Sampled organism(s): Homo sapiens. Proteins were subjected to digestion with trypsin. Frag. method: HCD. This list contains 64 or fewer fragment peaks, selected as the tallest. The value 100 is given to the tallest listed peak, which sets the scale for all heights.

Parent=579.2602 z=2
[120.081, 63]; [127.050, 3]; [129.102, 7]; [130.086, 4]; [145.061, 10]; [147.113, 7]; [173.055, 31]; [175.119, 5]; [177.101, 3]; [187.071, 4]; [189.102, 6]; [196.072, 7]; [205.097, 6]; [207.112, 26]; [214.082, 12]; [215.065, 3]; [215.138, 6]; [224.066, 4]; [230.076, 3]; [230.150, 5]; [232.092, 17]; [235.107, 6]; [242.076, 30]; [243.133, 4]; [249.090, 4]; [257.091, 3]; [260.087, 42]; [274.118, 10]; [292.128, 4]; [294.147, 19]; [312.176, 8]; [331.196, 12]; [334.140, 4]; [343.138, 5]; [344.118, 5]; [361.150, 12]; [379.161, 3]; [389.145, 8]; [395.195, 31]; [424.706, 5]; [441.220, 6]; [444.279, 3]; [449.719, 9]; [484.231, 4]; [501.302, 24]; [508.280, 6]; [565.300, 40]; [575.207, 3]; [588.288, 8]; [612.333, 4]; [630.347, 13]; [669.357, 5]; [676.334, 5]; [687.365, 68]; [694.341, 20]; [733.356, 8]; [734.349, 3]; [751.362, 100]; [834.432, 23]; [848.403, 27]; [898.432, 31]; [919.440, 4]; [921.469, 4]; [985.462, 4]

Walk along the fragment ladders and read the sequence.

Given a precursor m/z of 579.2602 and a charge of 2+, the neutral mass equals 1156.506 Da.

From the C-terminus, the y series, with water plus one proton (19.018) as its origin:
y1 147.113: +128.095 = K
y2 294.147: +147.034 = M(+15.99)
y3 395.195: +101.048 = T
y4 508.280: +113.085 = L/I
y5 565.300: +57.020 = G
y6 694.341: +129.041 = E
y7 751.362: +57.021 = G
y8 898.432: +147.070 = F
y9 985.462: +87.030 = S
End of the y ladder to MH+: 172.05 = a gap that may be D + G (this step gives no order)

The b-ion series, read from the N-terminus, with a start of 1.007 (one proton):
b2 173.055: +172.048 = a gap that may be D + G (this step gives no order)
b3 260.087: +87.032 = S

That gives {172.048}SFGEGLTM[Oxidation]K; these steps do not settle the rest. L = Leu or Ile.

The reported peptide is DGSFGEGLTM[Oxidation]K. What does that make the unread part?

172.048 Da is DG, whose residues add up to 172.048.
Calculated mass 1156.507 Da; observed 1156.506 Da.

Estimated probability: 99%
Peak labels: 147.113 (y1 +K) | 294.147 (y2 +M[Oxidation]) | 395.195 (y3 +T) | 508.280 (y4 +L) | 565.300 (y5 +G) | 694.341 (y6 +E) | 751.362 (y7 +G) | 898.432 (y8 +F) | 449.719 (y8^2) | 985.462 (y9 +S) | 173.055 (b2 +DG) | 260.087 (b3 +S) | 129.102 (y1-H2O) | 130.086 (y1-NH3) | 230.150 (y2-CH4SO) | 331.196 (y3-CH4SO) | 444.279 (y4-CH4SO) | 501.302 (y5-CH4SO) | 630.347 (y6-CH4SO) | 676.334 (y6-H2O) | 687.365 (y7-CH4SO) | 733.356 (y7-H2O) | 834.432 (y8-CH4SO) | 921.469 (y9-CH4SO) | 484.231 (y9-H2O^2) | 242.076 (b3-H2O) | 389.145 (b4-H2O) | 575.207 (b6-H2O) | 145.061 (a2) | 232.092 (a3) | 177.101 (FG-CO internal) | 187.071 (GE internal) | 205.097 (FG internal) | 207.112 (SF-CO internal) | 215.138 (LT internal) | 235.107 (SF internal) | 249.090 (TM[Oxidation] internal) | 274.118 (GSF-H2O internal) | 292.128 (GSF internal) | 334.140 (FGE internal) | 120.081 (imm F)